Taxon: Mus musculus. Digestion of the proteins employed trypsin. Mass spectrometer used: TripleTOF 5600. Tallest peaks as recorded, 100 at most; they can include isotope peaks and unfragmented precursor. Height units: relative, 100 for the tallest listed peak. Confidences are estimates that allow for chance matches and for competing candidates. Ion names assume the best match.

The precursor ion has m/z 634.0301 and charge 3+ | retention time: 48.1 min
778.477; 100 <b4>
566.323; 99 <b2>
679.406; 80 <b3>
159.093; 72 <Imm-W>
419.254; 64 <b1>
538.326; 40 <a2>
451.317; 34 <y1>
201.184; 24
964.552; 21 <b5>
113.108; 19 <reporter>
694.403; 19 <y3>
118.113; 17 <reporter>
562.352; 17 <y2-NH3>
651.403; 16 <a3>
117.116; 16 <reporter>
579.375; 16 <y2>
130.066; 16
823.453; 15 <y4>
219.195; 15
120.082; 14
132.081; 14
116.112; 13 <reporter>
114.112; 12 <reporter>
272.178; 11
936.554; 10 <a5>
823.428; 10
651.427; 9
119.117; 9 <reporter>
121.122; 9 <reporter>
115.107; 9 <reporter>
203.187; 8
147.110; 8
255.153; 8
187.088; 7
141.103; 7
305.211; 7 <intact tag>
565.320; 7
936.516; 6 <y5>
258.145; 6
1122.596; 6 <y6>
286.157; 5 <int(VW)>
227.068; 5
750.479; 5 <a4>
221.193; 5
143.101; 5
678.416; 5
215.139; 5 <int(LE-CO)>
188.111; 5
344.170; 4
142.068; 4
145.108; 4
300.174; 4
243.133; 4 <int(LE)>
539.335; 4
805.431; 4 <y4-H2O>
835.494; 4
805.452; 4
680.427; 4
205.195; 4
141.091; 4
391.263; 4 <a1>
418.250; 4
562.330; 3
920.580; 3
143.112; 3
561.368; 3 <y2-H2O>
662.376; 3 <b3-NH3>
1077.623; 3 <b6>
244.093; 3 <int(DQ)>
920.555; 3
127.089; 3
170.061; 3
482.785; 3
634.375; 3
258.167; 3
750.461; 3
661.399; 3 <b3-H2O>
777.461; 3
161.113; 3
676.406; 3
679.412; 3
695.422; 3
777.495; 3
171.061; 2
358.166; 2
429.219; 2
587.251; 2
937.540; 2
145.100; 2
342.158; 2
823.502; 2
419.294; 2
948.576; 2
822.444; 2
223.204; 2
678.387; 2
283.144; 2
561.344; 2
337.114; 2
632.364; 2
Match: [iTRAQ8plex]-NFIVWLEDQK[iTRAQ8plex] (secure, 99%)
PTMs: an iTRAQ 8-plex tag on the N-terminus and an iTRAQ 8-plex tag on K10
Molecular formula: C75[13C]14H138N20[15N]2O23
Calculated mass: 1899.0716 Da
Precursor mass error: -1.6 ppm
Intensity explained: 71%
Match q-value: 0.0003
Neutral mass: 1899.068 Da